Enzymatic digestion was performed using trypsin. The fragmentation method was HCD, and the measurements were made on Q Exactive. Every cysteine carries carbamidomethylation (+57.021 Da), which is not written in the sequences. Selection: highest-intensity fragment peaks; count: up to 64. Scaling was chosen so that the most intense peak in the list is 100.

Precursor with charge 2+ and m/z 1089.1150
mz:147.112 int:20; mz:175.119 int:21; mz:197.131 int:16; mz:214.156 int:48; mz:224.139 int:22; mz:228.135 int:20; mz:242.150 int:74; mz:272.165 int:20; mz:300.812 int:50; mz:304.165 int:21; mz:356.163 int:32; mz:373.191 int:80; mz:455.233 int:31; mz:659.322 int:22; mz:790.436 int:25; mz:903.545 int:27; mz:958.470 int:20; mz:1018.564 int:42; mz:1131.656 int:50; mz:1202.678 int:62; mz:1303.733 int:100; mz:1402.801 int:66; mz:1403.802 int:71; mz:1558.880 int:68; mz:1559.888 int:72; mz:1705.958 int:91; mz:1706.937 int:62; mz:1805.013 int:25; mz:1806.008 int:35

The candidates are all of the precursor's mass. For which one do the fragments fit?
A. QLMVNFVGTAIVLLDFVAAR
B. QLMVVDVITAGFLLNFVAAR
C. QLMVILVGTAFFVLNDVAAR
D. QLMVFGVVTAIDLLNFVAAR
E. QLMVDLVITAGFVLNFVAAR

D. Matches among the b and y ions: 5 for A, 6 for B, 5 for C, 12 for D and 5 for E.

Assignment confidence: almost certain
Peak identities: {"175.119": "y1", "214.156": "a2", "224.139": "b2-H2O", "228.135": "internal LN", "242.150": "b2", "304.165": "internal VFG", "356.163": "b3-NH3", "373.191": "b3", "455.233": "b4-NH3", "659.322": "b6-NH3", "903.545": "y8", "1018.564": "y9", "1131.656": "y10", "1202.678": "y11", "1303.733": "y12", "1402.801": "y13", "1403.802": "y13 iso1", "1558.880": "y15", "1559.888": "y15 iso1", "1705.958": "y16", "1805.013": "y17", "1806.008": "y17 iso1"}